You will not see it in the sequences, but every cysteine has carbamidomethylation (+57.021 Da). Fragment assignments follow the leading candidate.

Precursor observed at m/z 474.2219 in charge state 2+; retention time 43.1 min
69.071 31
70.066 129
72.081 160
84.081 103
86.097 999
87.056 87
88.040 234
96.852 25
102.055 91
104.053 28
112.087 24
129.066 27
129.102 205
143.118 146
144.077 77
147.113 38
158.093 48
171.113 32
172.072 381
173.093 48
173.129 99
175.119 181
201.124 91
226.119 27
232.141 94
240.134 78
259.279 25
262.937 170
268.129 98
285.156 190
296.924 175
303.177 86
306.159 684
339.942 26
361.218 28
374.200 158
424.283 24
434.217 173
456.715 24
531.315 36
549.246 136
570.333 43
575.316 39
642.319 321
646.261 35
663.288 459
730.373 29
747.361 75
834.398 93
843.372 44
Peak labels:
  175.119 y1 +R
  232.141 y2 +G
  303.177 y3 +A
  434.217 y4 +M
  549.246 y5 +D
  663.288 y6 +N
  172.072 b2 +NG
  285.156 b3 +I
  158.093 y1-NH3
  646.261 y6-NH3
  268.129 b3-NH3
  87.056 a1
  144.077 a2
  129.066 int AG
  143.118 int GI-CO
  171.113 int GI
  86.097 L/I immonium
  88.040 D immonium
  104.053 M immonium
  112.087 R-NH3 immonium
Sequence: NGINDMAGR
Match probability: 99%
Mods: none
Mass error: +0.2 ppm
Explained intensity: 53%
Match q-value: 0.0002
Residues the ladder does not order: N1-G2

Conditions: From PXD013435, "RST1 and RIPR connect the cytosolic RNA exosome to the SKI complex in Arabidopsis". Source species: Arabidopsis thaliana. Sample conditions: strain: Col-0; material: flower buds. Proteolysis was carried out with trypsin. Instrument = Q Exactive.